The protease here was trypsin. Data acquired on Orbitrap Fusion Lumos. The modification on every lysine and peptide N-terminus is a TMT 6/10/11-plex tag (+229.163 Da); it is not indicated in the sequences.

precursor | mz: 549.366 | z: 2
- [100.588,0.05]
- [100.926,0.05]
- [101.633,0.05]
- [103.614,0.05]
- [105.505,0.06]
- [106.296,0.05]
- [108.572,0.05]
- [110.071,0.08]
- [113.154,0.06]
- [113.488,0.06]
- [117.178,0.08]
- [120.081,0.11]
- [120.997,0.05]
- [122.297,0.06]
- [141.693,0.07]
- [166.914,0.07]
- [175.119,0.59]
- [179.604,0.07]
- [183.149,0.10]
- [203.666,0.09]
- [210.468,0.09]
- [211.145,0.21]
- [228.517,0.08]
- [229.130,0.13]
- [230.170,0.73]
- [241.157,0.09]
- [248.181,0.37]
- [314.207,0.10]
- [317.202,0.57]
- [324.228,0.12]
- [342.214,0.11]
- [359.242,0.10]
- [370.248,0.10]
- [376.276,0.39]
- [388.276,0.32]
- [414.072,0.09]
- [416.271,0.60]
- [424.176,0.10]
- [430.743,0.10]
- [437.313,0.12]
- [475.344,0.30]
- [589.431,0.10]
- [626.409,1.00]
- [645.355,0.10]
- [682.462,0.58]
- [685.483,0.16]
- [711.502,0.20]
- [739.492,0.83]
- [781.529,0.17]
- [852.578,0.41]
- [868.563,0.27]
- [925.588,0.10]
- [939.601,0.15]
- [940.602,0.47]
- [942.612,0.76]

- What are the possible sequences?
  SVPLILAR (high)

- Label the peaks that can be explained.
  y1 +R	175.119
y3 +LA	359.242
y6 +PLI	682.462
y7 +V	781.529
b1 +S	317.202
b2 +V	416.271
b4 +PL	626.409
b5 +I	739.492
b6 +L	852.578
y2-NH3	229.130
y3-NH3	342.214
a2	388.276
a5	711.502
int(PL-CO)	183.149
int(PL)	211.145
int(PLI)	324.228
int(PLIL)	437.313
cleaved tag	230.170

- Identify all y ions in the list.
  y1, y3, y6 and y7.

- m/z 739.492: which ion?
  The annotation at m/z 739.492 is b5, which stands for the first 5 residues (SVPLI), charge 1+.